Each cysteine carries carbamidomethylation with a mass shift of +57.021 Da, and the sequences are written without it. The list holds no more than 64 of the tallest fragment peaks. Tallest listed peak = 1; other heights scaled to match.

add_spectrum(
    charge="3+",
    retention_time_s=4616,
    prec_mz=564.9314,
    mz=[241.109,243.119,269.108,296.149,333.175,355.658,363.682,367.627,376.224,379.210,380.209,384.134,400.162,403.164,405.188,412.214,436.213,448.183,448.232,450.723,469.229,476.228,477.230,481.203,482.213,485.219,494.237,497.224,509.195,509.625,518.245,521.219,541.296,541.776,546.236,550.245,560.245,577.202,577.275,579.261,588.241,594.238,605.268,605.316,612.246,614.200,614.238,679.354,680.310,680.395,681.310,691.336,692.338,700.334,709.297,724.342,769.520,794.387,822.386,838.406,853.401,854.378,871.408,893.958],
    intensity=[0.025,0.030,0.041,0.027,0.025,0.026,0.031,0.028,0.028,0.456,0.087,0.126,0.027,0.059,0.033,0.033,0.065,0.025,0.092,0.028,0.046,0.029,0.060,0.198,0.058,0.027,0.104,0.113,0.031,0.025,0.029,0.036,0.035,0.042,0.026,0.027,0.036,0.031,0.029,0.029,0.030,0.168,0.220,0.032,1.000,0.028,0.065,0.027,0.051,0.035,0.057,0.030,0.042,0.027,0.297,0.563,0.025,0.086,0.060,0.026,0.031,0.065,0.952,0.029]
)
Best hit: MHDLDPIFFTN[Ammonia-loss]GFR
Confidence: likely, 75%
Competing matches: none
Peaks accounted for: a2 = 241.109; b2 = 269.108; y3 = 379.210; b3 = 384.134; int(FTN[Ammonia-loss]G) = 403.164; y7^2+ = 436.213; y4 = 476.228; int(HDLD) = 481.203; b4 = 497.224; y5-NH3 = 560.245; y5 = 577.275; b5-H2O = 594.238; b5 = 612.246; b6 = 709.297; y6 = 724.342; a7 = 794.387; b7 = 822.386; y7-H2O = 853.401; y7-NH3 = 854.378; y7 = 871.408

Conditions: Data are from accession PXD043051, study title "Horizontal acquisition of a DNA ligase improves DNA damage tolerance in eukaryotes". The biological source of the sample is Adineta vaga. The protease here was trypsin. Mass spectrometer used: timsTOF Pro.